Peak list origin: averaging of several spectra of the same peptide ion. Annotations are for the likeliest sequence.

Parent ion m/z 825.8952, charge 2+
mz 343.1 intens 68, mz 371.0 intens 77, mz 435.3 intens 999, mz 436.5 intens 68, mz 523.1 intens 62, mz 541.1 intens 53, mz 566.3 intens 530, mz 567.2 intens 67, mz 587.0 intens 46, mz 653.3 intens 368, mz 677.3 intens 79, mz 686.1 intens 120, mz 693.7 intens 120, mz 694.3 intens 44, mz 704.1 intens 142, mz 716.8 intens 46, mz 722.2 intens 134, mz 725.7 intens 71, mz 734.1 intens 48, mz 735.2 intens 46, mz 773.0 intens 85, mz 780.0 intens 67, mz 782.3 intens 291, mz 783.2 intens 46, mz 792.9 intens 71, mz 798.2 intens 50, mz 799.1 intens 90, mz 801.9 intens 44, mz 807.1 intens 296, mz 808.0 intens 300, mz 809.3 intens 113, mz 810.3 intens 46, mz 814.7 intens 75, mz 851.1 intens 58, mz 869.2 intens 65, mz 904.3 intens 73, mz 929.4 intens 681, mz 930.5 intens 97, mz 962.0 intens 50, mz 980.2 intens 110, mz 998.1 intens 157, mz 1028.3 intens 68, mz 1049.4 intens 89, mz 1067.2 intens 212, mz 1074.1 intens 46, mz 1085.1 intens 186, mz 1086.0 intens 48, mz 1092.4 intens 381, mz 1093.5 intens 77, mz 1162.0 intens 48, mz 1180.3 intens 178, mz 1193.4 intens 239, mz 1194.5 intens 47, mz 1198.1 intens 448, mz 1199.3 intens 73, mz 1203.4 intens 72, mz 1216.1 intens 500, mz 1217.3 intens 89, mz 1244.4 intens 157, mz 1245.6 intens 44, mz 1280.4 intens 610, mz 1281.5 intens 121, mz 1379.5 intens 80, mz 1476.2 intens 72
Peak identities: 343.1 is a(4) | 371.0 is b(4) | 435.3 is y(3) | 541.1 is b(6)-H2O | 566.3 is y(4) | 567.2 is y(4) isotope | 653.3 is y(5) | 694.3 is a(7) | 704.1 is b(7)-H2O | 722.2 is b(7) | 725.7 is y(12)++ | 782.3 is y(6) | 783.2 is y(6) isotope | 869.2 is b(8) | 929.4 is y(7) | 930.5 is y(7) isotope | 980.2 is b(9)-H2O | 1092.4 is y(8) | 1093.5 is y(8) isotope | 1193.4 is y(9) | 1194.5 is y(9) isotope | 1280.4 is y(10) | 1281.5 is y(10) isotope | 1379.5 is y(11)
Best hit: ISAVSTYFESMPYR
Match probability: 0.99
Mods: none
Matched intensity: 54%
Bonds covered: 10 of 13
Residues whose order the peaks leave open: I1-S2, P12-R14

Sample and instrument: The biological material was derived from Schizosaccharomyces pombe. The peptide ions were fragmented by CID. Fragment m/z values are accurate only to about 0.5.